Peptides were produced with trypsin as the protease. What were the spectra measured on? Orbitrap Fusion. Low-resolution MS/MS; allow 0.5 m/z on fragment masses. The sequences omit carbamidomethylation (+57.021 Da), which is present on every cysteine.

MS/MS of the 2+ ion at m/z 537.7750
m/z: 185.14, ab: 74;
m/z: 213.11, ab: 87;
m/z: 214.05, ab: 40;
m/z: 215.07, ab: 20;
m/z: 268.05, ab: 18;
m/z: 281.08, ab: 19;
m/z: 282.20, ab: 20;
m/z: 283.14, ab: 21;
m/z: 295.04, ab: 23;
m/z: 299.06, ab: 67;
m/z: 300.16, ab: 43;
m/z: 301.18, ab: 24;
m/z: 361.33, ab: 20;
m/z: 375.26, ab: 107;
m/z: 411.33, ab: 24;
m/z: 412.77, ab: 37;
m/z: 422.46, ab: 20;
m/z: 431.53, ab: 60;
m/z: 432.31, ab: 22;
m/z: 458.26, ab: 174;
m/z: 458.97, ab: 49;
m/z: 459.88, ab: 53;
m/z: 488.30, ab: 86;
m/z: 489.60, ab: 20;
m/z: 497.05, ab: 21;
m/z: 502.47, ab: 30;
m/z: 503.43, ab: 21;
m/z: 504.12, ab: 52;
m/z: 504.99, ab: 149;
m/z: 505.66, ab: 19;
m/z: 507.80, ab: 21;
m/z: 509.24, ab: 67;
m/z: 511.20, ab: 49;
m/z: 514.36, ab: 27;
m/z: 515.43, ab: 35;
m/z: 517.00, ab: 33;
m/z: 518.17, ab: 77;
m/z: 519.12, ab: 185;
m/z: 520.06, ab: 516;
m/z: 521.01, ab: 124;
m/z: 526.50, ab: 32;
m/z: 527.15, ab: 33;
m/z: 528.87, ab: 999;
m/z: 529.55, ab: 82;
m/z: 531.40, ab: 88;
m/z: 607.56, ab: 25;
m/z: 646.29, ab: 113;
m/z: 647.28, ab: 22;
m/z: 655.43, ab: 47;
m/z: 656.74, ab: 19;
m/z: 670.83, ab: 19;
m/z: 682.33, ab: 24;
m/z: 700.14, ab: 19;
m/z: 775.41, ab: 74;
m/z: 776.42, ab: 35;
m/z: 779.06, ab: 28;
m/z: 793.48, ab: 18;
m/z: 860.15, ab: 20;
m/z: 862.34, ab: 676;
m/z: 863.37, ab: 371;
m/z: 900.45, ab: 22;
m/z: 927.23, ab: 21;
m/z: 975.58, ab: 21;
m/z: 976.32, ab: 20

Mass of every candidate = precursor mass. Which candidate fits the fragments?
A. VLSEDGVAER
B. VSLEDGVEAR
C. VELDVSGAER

A, sequence VLSEDGVAER. How many b and y ions match? 12 for A, 9 for B and 7 for C.

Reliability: firm
Identified fragments: 528.87 = prec-H2O 2+ | 862.34 = y8 | 863.37 = y8 13C | 646.29 = y6 | 375.26 = y3 | 531.40 = y5 | 213.11 = b2 | 488.30 = y9 2+ | 185.14 = a2 | 775.41 = y7 | 776.42 = y7 13C | 514.36 = y5-NH3 | 411.33 = b4-H2O | 682.33 = b7-H2O | 647.28 = y6 13C | 900.45 = b9 | 975.58 = y9 | 282.20 = b3-H2O